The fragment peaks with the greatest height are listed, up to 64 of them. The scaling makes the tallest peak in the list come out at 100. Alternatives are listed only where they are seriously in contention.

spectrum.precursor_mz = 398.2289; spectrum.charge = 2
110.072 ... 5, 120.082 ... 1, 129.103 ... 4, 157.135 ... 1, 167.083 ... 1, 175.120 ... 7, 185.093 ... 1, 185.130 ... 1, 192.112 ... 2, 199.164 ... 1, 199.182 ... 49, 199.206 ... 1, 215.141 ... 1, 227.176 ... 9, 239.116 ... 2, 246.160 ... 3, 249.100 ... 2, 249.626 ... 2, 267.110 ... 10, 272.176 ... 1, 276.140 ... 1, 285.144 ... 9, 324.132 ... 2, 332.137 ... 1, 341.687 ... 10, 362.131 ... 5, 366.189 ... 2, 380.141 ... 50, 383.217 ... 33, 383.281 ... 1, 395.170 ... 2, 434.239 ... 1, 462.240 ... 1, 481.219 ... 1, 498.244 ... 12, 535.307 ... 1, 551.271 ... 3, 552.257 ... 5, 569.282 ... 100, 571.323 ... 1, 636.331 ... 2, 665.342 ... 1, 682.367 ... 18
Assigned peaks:
  110.072 imm(H)
  157.135 internal IA-CO
  175.120 y1
  185.130 internal IA
  199.182 a2
  227.176 b2
  246.160 y2
  249.626 y4++
  276.140 y5-H2O++
  285.144 y5++
  324.132 internal ADH
  341.687 y6++
  366.189 y3-NH3
  383.217 y3
  395.170 internal ADHA
  481.219 y4-NH3
  498.244 y4
  551.271 y5-H2O
  552.257 y5-NH3
  569.282 y5
  665.342 y6-NH3
  682.367 y6
Candidate sequences: {"LIADHAR": "99%"}
Mods: none | Molecular formula: C34H58N12O10 | Theoretical neutral mass: 794.4399 Da | Error: +4.2 ppm | Source protein: Nitrogen regulatory protein P-II (DEACI_2355, A0A8S0W3H4) | Protein positions: 76-82 | Observed mass: 794.443 Da | Order not shown by the fragments: none

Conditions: Biological source: Acididesulfobacillus acetoxydans. Conditions of this sample: strain: DSM 29876; material: cells; medium: anoxic basal medium with glycerol and yeast extract; time: mid-exponential phase; treatment: nitrate as electron acceptor (20 mM nitrate). The proteins underwent trypsin digestion. The peptide ions were fragmented by HCD; the mass spectrometer was Orbitrap Exploris 480.